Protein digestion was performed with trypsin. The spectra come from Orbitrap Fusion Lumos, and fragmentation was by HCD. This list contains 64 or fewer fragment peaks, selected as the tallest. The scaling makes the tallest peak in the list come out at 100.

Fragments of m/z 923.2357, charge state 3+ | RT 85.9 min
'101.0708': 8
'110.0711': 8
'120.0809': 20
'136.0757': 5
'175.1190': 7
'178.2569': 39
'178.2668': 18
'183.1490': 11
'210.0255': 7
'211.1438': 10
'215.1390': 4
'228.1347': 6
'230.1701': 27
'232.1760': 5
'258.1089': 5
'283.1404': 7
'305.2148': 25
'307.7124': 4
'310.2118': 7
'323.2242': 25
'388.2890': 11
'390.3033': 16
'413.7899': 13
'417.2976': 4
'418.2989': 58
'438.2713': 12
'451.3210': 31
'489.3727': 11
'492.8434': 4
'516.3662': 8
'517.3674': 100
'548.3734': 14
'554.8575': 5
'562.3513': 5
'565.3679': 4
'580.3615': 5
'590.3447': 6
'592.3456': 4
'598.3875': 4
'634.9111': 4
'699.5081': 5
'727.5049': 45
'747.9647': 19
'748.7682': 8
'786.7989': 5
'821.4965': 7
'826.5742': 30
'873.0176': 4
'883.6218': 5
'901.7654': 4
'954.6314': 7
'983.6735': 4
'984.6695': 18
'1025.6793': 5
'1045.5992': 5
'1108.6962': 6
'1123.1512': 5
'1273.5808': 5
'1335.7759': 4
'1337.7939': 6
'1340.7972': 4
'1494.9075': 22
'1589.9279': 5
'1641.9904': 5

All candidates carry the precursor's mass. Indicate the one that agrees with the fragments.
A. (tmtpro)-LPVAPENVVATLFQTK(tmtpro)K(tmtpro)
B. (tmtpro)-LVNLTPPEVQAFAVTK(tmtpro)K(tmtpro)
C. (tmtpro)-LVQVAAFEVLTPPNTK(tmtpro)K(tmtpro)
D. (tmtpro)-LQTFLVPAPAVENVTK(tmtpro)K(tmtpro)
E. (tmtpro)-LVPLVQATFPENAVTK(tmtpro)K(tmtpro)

Best fit: E
Matched b and y ions stand at 5 for A, 6 for B, 7 for C, 5 for D and 15 for E.

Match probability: 99%
Fragment matches:
451.3210	y1
883.6218	y2
984.6695	y3
492.8434	y3^2+
634.9111	y6^2+
1494.9075	y8
747.9647	y8^2+
1641.9904	y9
821.4965	y9^2+
418.2989	b1
517.3674	b2
727.5049	b4
826.5742	b5
954.6314	b6
1025.6793	b7
1108.6962	b8-18
390.3033	a1
489.3727	a2
699.5081	a4
183.1490	internal-PL-28
211.1438	internal-PL
228.1347	internal-VQ
310.2118	internal-VPL
438.2713	internal-PLVQ
101.0708	imm. Q
120.0809	imm. F
305.2148	intact tag